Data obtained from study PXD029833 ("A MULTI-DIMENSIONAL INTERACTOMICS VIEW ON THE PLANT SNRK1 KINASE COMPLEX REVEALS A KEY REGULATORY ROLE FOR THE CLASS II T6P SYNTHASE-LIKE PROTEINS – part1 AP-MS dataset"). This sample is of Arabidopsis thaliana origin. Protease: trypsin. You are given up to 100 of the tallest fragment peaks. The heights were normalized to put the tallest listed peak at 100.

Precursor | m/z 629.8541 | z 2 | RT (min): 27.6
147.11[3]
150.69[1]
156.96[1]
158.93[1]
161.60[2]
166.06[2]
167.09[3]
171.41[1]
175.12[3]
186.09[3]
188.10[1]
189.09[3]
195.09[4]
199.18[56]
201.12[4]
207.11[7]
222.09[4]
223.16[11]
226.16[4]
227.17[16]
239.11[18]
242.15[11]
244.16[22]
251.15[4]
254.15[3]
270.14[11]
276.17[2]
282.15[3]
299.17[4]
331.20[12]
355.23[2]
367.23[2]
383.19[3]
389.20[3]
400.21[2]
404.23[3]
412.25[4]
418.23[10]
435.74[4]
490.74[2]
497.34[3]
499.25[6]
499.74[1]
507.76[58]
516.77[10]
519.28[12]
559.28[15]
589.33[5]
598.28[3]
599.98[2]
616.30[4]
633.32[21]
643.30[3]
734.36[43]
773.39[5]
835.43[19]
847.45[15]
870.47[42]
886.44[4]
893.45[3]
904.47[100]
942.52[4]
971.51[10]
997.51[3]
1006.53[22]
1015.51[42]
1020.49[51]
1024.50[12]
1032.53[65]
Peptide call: LLQGLTNTSSPK, probability 0.99
Molecular formula: C54H95N15O19
Theoretical neutral mass: 1257.6929 Da
Mass error: +0.6 ppm
Bond coverage: 10 of 11
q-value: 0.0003
Measured neutral mass: 1257.694 Da
Order not shown by the fragments: none
Fragment matches: {"147.11": "y(1)", "186.09": "internal QG", "189.09": "internal TS", "199.18": "a(2)", "226.16": "y(2)-H2O", "227.17": "b(2)", "242.15": "internal LQ", "244.16": "y(2)", "299.17": "internal LQG", "331.20": "y(3)", "355.23": "b(3)", "412.25": "b(4)", "418.23": "y(4)", "507.76": "y(10)-H2O 2+", "516.77": "y(10) 2+", "519.28": "y(5)", "633.32": "y(6)", "734.36": "y(7)", "847.45": "y(8)", "904.47": "y(9)", "1015.51": "y(10)-NH3", "1032.53": "y(10)"}